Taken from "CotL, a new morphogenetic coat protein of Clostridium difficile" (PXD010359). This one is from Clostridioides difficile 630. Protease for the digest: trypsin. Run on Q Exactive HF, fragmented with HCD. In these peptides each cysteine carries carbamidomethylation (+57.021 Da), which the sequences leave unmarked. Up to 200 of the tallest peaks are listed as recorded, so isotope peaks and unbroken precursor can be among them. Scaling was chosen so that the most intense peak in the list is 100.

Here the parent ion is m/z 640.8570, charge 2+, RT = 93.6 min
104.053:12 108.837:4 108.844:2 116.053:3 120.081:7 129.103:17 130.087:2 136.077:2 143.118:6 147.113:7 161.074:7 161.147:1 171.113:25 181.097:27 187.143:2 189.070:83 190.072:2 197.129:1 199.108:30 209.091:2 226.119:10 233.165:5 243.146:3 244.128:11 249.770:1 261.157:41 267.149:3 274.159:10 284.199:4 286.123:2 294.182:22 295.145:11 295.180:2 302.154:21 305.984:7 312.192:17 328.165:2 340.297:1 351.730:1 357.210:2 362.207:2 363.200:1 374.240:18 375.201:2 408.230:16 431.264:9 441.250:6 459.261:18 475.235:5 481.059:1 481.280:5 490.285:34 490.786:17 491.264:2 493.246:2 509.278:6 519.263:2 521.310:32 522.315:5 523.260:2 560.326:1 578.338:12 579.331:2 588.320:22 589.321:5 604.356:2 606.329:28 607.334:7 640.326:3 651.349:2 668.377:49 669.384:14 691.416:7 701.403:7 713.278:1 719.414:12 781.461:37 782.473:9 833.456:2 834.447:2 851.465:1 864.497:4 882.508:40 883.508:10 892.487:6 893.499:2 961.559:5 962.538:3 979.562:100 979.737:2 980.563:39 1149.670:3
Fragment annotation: 979.562 y_8, 189.070 b_2, 668.377 y_5, 261.157 y_2, 882.508 y_7, 980.563 y_8 M+1, 781.461 y_6, 490.285 y_8^2, 521.310 y_4, 199.108 int PT, 606.329 int PTIFF, 181.097 int PT-H2O, 171.113 int GI, 294.182 int IPT-H2O, 302.154 b_3, 374.240 y_3, 459.261 int PTIF, 129.103 y_1-H2O, 312.192 int IPT, 490.786 y_8^2 M+1, 408.230 int IFF, 669.384 y_5 M+1, 719.414 int PTIFFI, 104.053 immonium M, 295.145 int FF, 244.128 y_2-NH3, 883.508 y_7 M+1, 274.159 a_3, 161.074 a_2, 147.113 y_1, 120.081 immonium F, 607.334 int PTIFF M+1, 143.118 int GI-CO, 509.278 int TIFF, 481.280 y_8-H2O^2, 961.559 y_8-H2O, 522.315 y_4 M+1, 864.497 y_7-H2O, 962.538 y_8-NH3, 1149.670 y_10, 267.149 int FF-CO, 243.146 y_2-H2O, 375.201 int FIN, 362.207 int TIF, 130.087 y_1-NH3, 651.349 y_5-NH3, 190.072 b_2 M+1, 357.210 y_3-NH3
Sequences that fit: {"MGIPTIFFINK": "99%"}
Mods: none
Monoisotopic mass: 1279.6999 Da
Error: -0.3 ppm
Cleavages seen: 10 of 10
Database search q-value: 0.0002
Protein: Tetracycline resistance protein Tn5397 (tetM, Q188V1)